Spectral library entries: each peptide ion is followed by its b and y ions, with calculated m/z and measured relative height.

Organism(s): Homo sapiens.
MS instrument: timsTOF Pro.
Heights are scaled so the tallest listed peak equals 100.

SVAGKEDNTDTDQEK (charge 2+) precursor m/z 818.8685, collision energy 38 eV
258.145, 58.2 = b3 | 572.304, 100.0 = b6 | 735.316, 62.3 = y6 | 1017.448, 10.2 = b10 | 1233.523, 23.5 = b12

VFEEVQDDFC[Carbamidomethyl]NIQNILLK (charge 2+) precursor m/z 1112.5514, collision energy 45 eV
260.197, 100.0 = y2 | 373.281, 41.5 = y3 | 376.187, 64.6 = b3 | 505.229, 70.8 = b4 | 604.298, 69.2 = b5 |
732.356, 61.5 = b6 | 1115.624, 80.0 = y9

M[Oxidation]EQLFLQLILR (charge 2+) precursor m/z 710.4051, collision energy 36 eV
277.085, 24.8 = b2 | 288.203, 21.8 = y2 | 401.287, 64.1 = y3 | 405.144, 57.0 = b3 | 514.371, 47.7 = y4 |
518.228, 29.9 = b4 | 642.430, 100.0 = y5 | 665.296, 28.9 = b5 | 755.514, 64.5 = y6 | 778.380, 8.7 = b6 |
902.582, 52.3 = y7 | 906.439, 8.4 = b7 | 1015.666, 31.5 = y8 | 1019.523, 20.1 = b8 | 1143.725, 29.5 = y9 |
1272.767, 21.5 = y10

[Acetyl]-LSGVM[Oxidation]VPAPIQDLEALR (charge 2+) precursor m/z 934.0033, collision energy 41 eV
243.134, 26.7 = b2 | 288.203, 7.2 = y2 | 300.155, 24.5 = b3 | 359.240, 15.7 = y3 | 399.224, 27.1 = b4 |
488.283, 11.3 = y4 | 546.259, 100.0 = b5 | 601.367, 23.6 = y5 | 645.328, 44.3 = b6 | 716.394, 9.1 = y6 |
742.380, 16.0 = b7 | 813.417, 27.7 = b8 | 844.452, 35.8 = y7 | 910.470, 3.1 = b9 | 957.536, 3.1 = y8 |
1054.589, 20.4 = y9 | 1125.626, 11.0 = y10 | 1151.613, 6.9 = b11 | 1222.679, 21.7 = y11 | 1321.747, 13.8 = y12 |
1468.783, 10.1 = y13

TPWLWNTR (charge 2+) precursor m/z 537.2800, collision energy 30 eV
276.167, 8.3 = y2 | 385.187, 24.4 = b3 | 390.210, 24.4 = y3 | 498.271, 15.7 = b4 | 576.289, 100.0 = y4 |
689.373, 91.5 = y5 | 798.393, 28.2 = b6 | 875.452, 33.9 = y6 | 972.505, 8.9 = y7